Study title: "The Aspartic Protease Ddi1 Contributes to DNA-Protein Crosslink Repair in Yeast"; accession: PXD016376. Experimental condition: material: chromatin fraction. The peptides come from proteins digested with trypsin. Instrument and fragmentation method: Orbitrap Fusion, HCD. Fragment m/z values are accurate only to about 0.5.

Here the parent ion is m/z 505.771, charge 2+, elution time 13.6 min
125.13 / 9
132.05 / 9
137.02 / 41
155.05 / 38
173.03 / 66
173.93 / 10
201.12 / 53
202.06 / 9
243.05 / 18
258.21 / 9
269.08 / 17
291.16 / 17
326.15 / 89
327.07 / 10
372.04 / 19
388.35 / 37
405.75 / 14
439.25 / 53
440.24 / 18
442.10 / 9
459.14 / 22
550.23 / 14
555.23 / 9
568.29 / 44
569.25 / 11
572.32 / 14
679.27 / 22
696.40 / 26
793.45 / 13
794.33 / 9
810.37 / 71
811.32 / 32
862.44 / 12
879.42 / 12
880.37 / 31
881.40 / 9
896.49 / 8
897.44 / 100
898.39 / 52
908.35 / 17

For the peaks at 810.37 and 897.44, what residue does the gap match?
With a residue mass of 87.03, serine (S) matches the gap of 87.07.

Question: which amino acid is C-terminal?
Lysine, K.

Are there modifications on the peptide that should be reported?
Yes - a heavy SILAC label on K9.

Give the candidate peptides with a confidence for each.
LSNQEIGNK[+8.0142]
Estimated confidence: 0.99

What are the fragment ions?
y1+ (155.05) | y2+ (269.08) | y3+ (326.15) | y4+ (439.25) | y5+ (568.29) | y6+ (696.40) | y7+ (810.37) | y7++ (405.75) | y8+ (897.44) | b2+ (201.12) | b5+ (572.32) | y1-H2O+ (137.02) | y5-H2O+ (550.23) | y7-NH3+ (793.45) | y8-H2O+ (879.42) | y8-NH3+ (880.37) | b5-NH3+ (555.23) | a2+ (173.03) | y4+ 13C (440.24) | y5+ 13C (569.25) | y7+ 13C (811.32) | y8-NH3+ 13C (881.40) | y8+ 13C (898.39)

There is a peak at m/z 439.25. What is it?
m/z 439.25 represents y4+, namely the last 4 residues (IGNK), charge 1+.